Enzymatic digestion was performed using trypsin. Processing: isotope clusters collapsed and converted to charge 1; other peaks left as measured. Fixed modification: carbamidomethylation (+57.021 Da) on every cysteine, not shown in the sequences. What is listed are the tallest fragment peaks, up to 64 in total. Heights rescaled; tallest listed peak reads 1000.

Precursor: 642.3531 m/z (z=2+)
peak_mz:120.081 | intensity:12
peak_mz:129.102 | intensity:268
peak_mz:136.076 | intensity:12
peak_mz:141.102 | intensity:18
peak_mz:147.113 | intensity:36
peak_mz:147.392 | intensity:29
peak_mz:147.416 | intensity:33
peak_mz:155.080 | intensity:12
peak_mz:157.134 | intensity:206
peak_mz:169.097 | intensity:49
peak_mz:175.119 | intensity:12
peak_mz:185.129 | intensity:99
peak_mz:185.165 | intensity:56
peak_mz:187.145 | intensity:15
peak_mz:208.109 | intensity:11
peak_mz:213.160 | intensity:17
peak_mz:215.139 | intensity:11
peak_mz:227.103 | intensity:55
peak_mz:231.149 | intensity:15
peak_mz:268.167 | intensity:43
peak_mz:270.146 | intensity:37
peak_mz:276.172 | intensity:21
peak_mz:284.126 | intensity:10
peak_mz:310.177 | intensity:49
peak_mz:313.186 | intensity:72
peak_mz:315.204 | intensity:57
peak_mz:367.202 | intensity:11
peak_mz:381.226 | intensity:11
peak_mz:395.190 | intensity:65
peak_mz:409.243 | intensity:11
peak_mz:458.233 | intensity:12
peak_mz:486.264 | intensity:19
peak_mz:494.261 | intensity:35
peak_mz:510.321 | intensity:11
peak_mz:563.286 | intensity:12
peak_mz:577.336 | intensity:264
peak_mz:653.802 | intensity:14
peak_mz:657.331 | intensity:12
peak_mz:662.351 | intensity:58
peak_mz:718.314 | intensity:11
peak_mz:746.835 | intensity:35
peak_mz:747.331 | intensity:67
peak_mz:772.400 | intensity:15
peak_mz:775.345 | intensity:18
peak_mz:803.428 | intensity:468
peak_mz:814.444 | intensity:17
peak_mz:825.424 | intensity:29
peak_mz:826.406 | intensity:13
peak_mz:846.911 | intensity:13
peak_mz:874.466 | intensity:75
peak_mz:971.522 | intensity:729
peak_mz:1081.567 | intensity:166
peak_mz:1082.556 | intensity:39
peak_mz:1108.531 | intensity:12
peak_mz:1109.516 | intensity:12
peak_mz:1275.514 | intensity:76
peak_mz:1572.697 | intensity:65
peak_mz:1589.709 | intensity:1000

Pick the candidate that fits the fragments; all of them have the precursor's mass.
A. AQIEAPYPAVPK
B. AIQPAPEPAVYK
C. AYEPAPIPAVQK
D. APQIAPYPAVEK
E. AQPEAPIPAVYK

B. Counting the matched b and y ions gives 4 for A, 10 for B, 1 for C, 4 for D and 4 for E.

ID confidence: 0.99
Peak assignments:
129.102	y1-18
136.076	imm Y
141.102	internal PA-28
147.113	y1
157.134	a2
169.097	internal PA
185.129	b2
227.103	internal PE
268.167	internal PAV
310.177	y2
313.186	b3
395.190	internal PAPE
409.243	y3
486.264	y9^2
494.261	internal PEPAV
563.286	internal PAPEPA
577.336	y5
803.428	y7
874.466	y8
971.522	y9
1081.567	y10-18
1082.556	y10-17